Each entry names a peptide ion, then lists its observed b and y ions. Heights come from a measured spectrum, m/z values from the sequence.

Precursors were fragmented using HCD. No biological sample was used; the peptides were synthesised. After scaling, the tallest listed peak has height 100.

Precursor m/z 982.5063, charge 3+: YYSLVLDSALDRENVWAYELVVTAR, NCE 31
(175.119, 14) "y(1)"
(246.156, 3) "y(2)"
(327.134, 37) "b(2)"
(347.204, 8) "y(3)"
(414.166, 31) "b(3)"
(446.272, 11) "y(4)"
(527.250, 7) "b(4)"
(545.341, 16) "y(5)"
(626.318, 7) "b(5)"
(658.425, 19) "y(6)"
(787.467, 15) "y(7)"
(820.402, 4) "b(14)++"
(853.455, 20) "y(14)++"
(869.936, 5) "b(15)++"
(910.968, 12) "y(15)++"
(950.531, 32) "y(8)"
(967.510, 12) "y(16)++"
(1003.029, 13) "y(17)++"
(1021.568, 31) "y(9)"
(1046.545, 43) "y(18)++"
(1104.058, 56) "y(19)++"
(1160.600, 100) "y(20)++"
(1207.647, 31) "y(10)"
(1210.134, 59) "y(21)++"
(1266.677, 16) "y(22)++"
(1310.193, 48) "y(23)++"
(1391.724, 4) "y(24)++"

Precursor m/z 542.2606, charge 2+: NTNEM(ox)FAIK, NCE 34
(147.113, 100) "y(1)"
(216.098, 49) "b(2)"
(260.197, 37) "y(2)"
(331.234, 36) "y(3)"
(434.715, 3) "y(7)++"
(478.302, 46) "y(4)"
(625.338, 34) "y(5)"
(754.380, 34) "y(6)"
(868.423, 61) "y(7)"

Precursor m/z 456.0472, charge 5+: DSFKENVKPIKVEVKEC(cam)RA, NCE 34
(203.066, 27) "b(2)"
(246.156, 7) "y(2)"
(330.839, 7) "y(8)+++"
(332.166, 45) "y(5)++"
(350.135, 2) "b(3)"
(373.538, 5) "y(9)+++"
(381.700, 77) "y(6)++"
(406.187, 51) "y(3)"
(410.695, 2) "b(7)++"
(443.583, 100) "y(11)+++"
(446.221, 40) "y(7)++"
(462.598, 5) "b(12)+++"
(486.282, 16) "y(12)+++"
(495.755, 60) "y(8)++"
(519.304, 33) "y(13)+++"
(535.229, 80) "y(4)"
(557.319, 9) "y(14)+++"
(559.803, 64) "y(9)++"
(579.811, 3) "b(10)++"
(600.333, 23) "y(15)+++"
(607.272, 7) "b(5)"
(616.345, 22) "y(10)++"
(643.031, 19) "y(16)+++"
(643.859, 4) "b(11)++"
(663.324, 43) "y(5)"
(664.871, 82) "y(11)++"
(721.315, 7) "b(6)"
(728.919, 8) "y(12)++"
(762.393, 22) "y(6)"
(778.453, 2) "y(13)++"
(820.384, 6) "b(7)"
(891.435, 19) "y(7)"
(948.479, 2) "b(8)"
(990.504, 14) "y(8)"
(1037.578, 1) "y(17)++"
(1118.599, 5) "y(9)"

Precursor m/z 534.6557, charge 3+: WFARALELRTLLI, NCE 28
(132.102, 30) "y(1)"
(245.186, 8) "y(2)"
(622.849, 5) "b(10)++"
(634.906, 41) "y(11)++"
(679.391, 41) "b(11)++"
(708.440, 64) "y(12)++"
(735.933, 100) "b(12)++"
(857.545, 4) "y(7)"

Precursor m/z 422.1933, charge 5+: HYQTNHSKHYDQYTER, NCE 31
(175.119, 53) "y(1)"
(203.108, 7) "y(3)++"
(284.640, 2) "y(4)++"
(301.130, 34) "b(2)"
(304.162, 95) "y(2)"
(391.172, 7) "b(6)++"
(405.209, 100) "y(3)"
(429.188, 4) "b(3)"
(432.867, 3) "b(10)+++"
(434.688, 7) "b(7)++"
(471.209, 33) "b(11)+++"
(498.736, 8) "b(8)++"
(513.896, 9) "b(12)+++"
(530.236, 4) "b(4)"
(568.273, 8) "y(4)"
(644.279, 11) "b(5)"
(648.797, 3) "b(10)++"
(706.311, 9) "b(11)++"

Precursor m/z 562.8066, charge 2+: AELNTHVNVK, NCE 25
(147.113, 17) "y(1)"
(201.087, 50) "b(2)"
(246.181, 7) "y(2)"
(314.171, 11) "b(3)"
(349.203, 2) "y(6)++"
(360.224, 17) "y(3)"
(383.198, 1) "b(7)++"
(406.225, 14) "y(7)++"
(428.214, 4) "b(4)"
(440.220, 2) "b(8)++"
(459.293, 14) "y(4)"
(462.767, 100) "y(8)++"
(489.754, 1) "b(9)++"
(527.288, 20) "y(9)++"
(529.262, 5) "b(5)"
(596.352, 22) "y(5)"
(666.321, 7) "b(6)"
(697.399, 23) "y(6)"
(765.389, 10) "b(7)"
(811.442, 38) "y(7)"
(879.432, 8) "b(8)"
(924.526, 29) "y(8)"
(978.500, 15) "b(9)"
(1053.569, 1) "y(9)"

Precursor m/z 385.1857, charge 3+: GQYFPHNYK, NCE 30
(147.113, 19) "y(1)"
(186.087, 26) "b(2)"
(281.143, 21) "y(4)++"
(310.176, 8) "y(2)"
(329.669, 83) "y(5)++"
(403.203, 16) "y(6)++"
(424.219, 45) "y(3)"
(561.278, 43) "y(4)"
(658.331, 100) "y(5)"
(805.399, 4) "y(6)"

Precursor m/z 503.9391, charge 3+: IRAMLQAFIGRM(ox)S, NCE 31
(106.050, 17) "y(1)"
(290.150, 12) "y(5)++"
(357.210, 23) "b(6)++"
(363.684, 7) "y(6)++"
(392.729, 20) "b(7)++"
(466.208, 100) "y(4)"
(472.270, 35) "b(4)"
(579.292, 86) "y(5)"
(585.354, 47) "b(5)"
(713.413, 43) "b(6)"
(726.360, 45) "y(6)"
(784.450, 76) "b(7)"
(797.397, 31) "y(7)"
(931.518, 30) "b(8)"

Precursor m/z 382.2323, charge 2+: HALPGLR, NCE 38
(175.119, 100) "y(1)"
(209.103, 73) "b(2)"
(288.203, 12) "y(2)"
(322.187, 11) "b(3)"
(442.277, 51) "y(4)"
(555.361, 32) "y(5)"
(626.398, 53) "y(6)"